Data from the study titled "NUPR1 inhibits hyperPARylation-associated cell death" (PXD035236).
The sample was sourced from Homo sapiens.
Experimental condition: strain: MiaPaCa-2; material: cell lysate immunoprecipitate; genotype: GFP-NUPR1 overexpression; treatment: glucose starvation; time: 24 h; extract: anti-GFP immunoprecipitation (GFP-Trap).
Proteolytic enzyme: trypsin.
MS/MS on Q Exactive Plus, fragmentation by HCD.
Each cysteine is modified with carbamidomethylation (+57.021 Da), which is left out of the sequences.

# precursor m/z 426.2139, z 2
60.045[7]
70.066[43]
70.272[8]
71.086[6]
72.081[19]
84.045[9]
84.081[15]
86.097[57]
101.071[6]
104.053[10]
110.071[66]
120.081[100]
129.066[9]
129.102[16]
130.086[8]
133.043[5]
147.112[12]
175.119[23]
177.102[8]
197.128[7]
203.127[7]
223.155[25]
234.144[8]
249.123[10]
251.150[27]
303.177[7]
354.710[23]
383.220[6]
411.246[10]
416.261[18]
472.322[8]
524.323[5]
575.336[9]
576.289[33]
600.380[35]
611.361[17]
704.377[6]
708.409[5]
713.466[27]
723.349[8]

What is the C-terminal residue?
R, that is, arginine.

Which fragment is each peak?
m/z 175.119: y1 +R
m/z 303.177: y2 +Q
m/z 416.261: y3 +I
m/z 576.289: y4 +C
m/z 129.066: b2 +AG
m/z 101.071: a2
m/z 84.045: immonium Q-NH3
m/z 86.097: immonium L/I
m/z 120.081: immonium F
m/z 133.043: immonium C(cam)

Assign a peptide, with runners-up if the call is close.
AGFCIQR (0.98)

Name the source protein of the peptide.
Calmodulin-lysine N-methyltransferase (CAMKMT, Q7Z624), residues 278 to 284.

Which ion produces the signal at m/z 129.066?
The ion at m/z 129.066 is b2, corresponding to the first 2 residues (AG), charge 1+.